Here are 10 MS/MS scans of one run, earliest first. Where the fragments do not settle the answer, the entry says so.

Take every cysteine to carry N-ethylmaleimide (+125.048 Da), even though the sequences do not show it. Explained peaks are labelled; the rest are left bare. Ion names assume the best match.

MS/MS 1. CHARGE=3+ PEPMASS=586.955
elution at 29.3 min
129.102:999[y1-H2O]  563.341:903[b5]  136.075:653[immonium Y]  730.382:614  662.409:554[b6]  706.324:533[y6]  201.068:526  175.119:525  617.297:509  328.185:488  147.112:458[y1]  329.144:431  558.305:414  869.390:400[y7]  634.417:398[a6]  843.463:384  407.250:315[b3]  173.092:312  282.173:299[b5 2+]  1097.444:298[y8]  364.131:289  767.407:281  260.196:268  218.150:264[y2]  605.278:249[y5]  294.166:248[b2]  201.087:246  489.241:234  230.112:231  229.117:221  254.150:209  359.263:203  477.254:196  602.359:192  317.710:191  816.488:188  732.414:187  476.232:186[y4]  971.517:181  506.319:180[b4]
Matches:
- RHLVGVCYTEEEAK, almost certain

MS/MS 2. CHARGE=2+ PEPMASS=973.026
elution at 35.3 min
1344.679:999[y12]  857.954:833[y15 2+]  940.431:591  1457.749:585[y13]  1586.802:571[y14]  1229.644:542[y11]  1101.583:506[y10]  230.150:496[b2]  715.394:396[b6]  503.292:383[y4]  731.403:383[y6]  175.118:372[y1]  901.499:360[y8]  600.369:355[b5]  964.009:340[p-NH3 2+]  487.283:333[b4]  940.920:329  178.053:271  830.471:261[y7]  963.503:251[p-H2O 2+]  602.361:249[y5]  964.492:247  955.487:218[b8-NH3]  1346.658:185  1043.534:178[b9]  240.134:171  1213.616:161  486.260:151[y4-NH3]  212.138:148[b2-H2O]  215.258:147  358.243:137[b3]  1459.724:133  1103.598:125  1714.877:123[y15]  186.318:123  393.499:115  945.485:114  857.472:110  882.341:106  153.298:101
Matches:
- TKKEIDQEAAVEVSQLR as its M+1 isotope, almost certain

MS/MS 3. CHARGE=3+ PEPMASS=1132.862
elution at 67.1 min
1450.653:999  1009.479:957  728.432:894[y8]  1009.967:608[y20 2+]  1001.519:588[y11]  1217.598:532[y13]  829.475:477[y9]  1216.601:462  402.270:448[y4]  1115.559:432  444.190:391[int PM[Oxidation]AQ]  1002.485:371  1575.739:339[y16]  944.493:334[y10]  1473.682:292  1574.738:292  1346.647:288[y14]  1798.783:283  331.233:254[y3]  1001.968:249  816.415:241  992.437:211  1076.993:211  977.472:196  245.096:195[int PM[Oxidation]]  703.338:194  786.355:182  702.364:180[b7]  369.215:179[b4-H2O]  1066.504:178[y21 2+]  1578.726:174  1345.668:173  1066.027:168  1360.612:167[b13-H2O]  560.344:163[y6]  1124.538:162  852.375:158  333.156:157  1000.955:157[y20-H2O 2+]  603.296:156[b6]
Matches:
- ISSVSEVMTDSELPM[Oxidation]AQTQETN[Deamidated]GDTPASAALAK, about even
- ISSVSEVMTDSELPM[Oxidation]AQTQ[Deamidated]ETNGDTPASAALAK, less likely
- ISSVSEVMTDSELPM[Oxidation]AQ[Deamidated]TQETNGDTPASAALAK, less likely
- ISSVSEVMTDSELPM[Oxidation]AQTQETNGDTPASAALAK as its M+1 isotope, less likely

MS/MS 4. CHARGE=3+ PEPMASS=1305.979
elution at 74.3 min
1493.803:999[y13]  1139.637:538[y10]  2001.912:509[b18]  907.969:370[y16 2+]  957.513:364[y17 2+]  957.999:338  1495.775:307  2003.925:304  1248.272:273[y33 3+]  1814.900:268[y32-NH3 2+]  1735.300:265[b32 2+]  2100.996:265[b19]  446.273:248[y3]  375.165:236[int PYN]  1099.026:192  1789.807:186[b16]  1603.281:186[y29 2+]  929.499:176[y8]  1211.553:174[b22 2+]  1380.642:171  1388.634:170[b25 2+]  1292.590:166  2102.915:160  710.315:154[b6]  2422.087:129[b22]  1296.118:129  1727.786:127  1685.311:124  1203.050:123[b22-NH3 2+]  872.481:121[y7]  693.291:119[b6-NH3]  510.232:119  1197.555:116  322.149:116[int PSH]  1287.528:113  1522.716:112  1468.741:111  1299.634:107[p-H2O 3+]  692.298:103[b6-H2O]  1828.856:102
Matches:
- ATPYNYPVPVRDNGNMPDVPSHPQEPLGPSLEWLK as its M+1 isotope, about even
- ATPYNYPVPVRDNGNMPDVPSHPQEPLGPSLEWIK as its M+1 isotope, about even

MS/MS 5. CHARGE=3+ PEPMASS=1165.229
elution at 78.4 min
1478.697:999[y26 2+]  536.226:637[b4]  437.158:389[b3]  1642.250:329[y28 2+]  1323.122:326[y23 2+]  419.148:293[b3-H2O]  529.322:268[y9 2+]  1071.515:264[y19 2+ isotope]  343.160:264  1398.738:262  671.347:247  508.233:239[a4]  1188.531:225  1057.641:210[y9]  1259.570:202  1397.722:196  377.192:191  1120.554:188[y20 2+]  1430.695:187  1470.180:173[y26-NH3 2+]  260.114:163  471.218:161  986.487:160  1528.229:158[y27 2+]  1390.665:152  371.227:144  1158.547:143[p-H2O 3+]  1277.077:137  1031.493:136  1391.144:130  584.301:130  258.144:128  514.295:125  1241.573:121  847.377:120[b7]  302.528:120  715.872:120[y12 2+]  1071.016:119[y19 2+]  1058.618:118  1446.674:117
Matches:
- HACVPVDFEEVHVSSNADEEDIRNAIMAIR as its M+2 isotope, highly likely

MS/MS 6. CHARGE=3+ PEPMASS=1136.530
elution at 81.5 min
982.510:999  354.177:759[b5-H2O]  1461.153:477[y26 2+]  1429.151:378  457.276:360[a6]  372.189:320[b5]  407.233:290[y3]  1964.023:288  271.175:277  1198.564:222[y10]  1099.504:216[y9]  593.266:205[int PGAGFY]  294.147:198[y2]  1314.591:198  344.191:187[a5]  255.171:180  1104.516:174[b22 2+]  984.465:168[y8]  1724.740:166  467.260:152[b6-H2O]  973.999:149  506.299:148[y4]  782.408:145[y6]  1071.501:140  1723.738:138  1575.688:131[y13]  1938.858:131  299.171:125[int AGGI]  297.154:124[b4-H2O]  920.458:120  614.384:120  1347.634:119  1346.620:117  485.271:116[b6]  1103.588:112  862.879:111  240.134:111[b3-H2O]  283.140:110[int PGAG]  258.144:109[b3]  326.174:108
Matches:
- SVAGGIPGAGFYGPKNDLEDFDVDSDFEVLM[Oxidation]K as its M+2 isotope, highly likely

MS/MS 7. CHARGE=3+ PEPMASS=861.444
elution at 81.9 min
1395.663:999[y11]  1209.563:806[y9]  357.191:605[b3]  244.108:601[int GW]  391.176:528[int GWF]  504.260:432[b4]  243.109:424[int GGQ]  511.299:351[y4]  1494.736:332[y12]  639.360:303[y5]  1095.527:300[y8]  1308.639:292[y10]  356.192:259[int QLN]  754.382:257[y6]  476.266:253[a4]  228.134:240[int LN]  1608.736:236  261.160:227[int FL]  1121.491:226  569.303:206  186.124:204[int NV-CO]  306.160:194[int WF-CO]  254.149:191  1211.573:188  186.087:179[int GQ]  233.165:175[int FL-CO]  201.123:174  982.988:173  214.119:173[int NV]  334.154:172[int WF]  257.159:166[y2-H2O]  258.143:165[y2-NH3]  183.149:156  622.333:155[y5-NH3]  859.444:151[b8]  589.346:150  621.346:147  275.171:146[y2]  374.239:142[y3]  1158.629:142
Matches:
- IGWFLGGQLNVSVNCLDQHVQK as its M+2 isotope, highly likely
- IGWFLGGQLN[Deamidated]VSVNCLDQHVQK as its M+1 isotope, less likely

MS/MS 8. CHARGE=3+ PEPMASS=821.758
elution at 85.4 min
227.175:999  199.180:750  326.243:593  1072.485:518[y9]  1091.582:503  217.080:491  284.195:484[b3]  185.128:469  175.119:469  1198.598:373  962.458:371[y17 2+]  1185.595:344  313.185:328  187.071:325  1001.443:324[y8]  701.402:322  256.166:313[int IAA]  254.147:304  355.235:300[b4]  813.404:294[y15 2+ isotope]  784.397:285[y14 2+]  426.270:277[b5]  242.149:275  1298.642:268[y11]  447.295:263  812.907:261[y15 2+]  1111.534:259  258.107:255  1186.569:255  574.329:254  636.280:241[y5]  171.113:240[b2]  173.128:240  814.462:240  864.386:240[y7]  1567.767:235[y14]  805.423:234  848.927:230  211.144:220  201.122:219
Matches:
- GLIAAICAGPTALLAHEVGFGCK as its M+1 isotope, almost certain

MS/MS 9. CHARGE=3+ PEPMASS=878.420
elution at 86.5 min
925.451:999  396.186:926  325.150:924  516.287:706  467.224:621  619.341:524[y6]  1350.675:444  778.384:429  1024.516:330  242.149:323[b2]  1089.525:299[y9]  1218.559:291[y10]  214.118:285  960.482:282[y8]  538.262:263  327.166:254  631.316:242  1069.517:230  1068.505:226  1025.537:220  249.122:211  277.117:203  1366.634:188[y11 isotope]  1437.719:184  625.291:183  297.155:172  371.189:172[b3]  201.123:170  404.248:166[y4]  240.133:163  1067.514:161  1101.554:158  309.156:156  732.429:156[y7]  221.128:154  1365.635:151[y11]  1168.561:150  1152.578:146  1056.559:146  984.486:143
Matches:
- LQEFQNFEQTFEECISQSAVK as its M+3 isotope, more likely than not

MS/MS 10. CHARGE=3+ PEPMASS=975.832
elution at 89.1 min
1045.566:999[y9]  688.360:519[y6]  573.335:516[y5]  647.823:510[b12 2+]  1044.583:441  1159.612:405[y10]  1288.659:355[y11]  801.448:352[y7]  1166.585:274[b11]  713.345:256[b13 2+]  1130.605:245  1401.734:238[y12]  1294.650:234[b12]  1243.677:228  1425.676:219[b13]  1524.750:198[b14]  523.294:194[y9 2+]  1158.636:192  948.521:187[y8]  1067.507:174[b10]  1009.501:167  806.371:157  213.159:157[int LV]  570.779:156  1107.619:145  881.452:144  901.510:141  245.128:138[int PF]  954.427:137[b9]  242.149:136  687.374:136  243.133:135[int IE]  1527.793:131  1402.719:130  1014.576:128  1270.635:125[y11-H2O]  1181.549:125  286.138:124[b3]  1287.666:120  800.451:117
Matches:
- LGDPAEYAHLVQMVIENPFLN[Deamidated]GEVIR, almost certain

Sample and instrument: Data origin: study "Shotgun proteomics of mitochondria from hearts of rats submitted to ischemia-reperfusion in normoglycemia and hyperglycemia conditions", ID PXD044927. Material from Rattus norvegicus was analysed. Protease: trypsin. Analysis was carried out on Q Exactive HF.